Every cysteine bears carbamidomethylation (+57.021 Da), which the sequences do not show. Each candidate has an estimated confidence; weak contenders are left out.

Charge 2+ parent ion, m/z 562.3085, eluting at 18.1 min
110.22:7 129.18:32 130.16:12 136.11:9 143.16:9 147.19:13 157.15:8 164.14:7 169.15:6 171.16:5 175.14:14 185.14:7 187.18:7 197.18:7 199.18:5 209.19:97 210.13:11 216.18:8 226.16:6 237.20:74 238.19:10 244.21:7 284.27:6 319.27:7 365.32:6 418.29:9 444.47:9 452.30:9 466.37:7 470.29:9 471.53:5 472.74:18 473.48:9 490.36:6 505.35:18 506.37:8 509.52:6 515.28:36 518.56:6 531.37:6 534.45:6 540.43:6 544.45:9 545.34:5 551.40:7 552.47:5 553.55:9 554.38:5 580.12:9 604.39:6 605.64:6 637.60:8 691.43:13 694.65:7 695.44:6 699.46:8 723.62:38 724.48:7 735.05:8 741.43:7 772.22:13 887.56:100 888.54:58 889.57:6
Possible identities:
1. HVPVSVSVGDK, 0.99
PTMs: none | Elemental formula: C49H82N14O16 | Theoretical neutral mass: 1122.6033 Da | Precursor error: -0.8 ppm | Share of listed intensity explained: 51% | Bonds covered: 7 of 10 | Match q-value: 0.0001 | Protein match: 10 kDa heat shock protein, mitochondrial (A0A913XWB1) | Residues: 60-70 | Protein's organism: Exaiptasia diaphana | Observed mass: 1122.602 Da | Stretches of unproven order: H1-V2, P3-V4, G9-D10
Peak identities: y1-H2O (129.18), y1 (147.19), a2 (209.19), b2 (237.20), y3 (319.27), y4 (418.29), y9++ (444.47), y5 (505.35), y5 isotope (506.37), precursor-H2O++ (553.55), y6 (604.39), y7 (691.43), y9 (887.56), y9 isotope (888.54)

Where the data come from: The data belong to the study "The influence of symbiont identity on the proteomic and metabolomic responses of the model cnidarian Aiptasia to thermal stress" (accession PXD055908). The sample was prepared from Exaiptasia diaphana. Sample details: material: host tissue fraction (symbionts removed). The proteins underwent trypsin digestion. The instrument in this experiment was Orbitrap Fusion Lumos; ions were fragmented by HCD. MS2 resolution: low (0.5 m/z tolerance).